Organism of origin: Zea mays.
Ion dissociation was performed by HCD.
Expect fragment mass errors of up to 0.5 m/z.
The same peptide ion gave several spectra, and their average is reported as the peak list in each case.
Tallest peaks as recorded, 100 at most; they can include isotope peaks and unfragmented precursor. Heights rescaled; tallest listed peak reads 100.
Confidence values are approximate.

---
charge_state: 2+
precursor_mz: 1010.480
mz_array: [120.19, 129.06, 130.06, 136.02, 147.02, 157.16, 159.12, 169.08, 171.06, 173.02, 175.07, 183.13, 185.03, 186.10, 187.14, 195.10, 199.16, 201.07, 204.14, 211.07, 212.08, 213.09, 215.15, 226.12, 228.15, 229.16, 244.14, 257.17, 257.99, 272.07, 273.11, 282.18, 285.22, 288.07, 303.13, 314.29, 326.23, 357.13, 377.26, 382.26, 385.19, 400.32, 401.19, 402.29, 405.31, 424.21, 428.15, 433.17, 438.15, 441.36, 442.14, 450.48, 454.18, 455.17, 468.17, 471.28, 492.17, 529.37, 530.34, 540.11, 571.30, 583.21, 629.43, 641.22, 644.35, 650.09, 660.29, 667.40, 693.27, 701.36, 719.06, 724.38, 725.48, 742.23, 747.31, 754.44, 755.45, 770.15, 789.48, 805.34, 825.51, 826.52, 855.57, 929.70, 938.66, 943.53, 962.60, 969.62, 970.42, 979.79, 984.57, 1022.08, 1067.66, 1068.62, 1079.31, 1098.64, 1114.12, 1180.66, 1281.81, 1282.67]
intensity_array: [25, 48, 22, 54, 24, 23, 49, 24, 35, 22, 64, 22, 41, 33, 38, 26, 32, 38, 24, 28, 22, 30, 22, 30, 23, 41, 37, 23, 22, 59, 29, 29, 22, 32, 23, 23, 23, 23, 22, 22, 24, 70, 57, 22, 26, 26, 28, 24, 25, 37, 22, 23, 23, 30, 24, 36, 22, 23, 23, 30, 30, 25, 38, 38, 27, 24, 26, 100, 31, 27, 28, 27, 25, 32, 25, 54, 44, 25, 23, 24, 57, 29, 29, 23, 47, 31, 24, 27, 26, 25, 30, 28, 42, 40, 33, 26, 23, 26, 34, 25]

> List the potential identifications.
[Acetyl]-ASANS[Phospho]WTLEIASPVAPQR
Assignment confidence: 0.90
Also possible: [Acetyl]-ASANSWT[Phospho]LEIASPVAPQR (confidence 0.05)

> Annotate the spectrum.
667.40 y6 | 400.32 y3 | 175.07 y1 | 272.07 b3 | 825.51 y8 | 754.44 y7 | 159.12 imm(W) | 938.66 y9 | 1067.66 y10 | 201.07 b2 | 641.22 b6-H3PO4 | 244.14 a3 | 471.28 y4 | 1281.81 y12 | 742.23 b7-H3PO4 | 984.57 b9-H3PO4 | 455.17 b5-H3PO4 | 855.57 b8-H3PO4 | 826.52 y8 13C | 1180.66 y11 | 1282.67 y12 13C | 454.18 y4-NH3 | 303.13 y2 | 157.16 y1-H2O | 382.26 y3-H2O | 183.13 b2-H2O | 173.02 a2 | 285.22 y2-H2O

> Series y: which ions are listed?
y1, y2, y3, y4, y6, y7, y8, y9, y10, y11 and y12.

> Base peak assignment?
m/z 667.40 is y6: the last 6 residues (PVAPQR), charge 1+.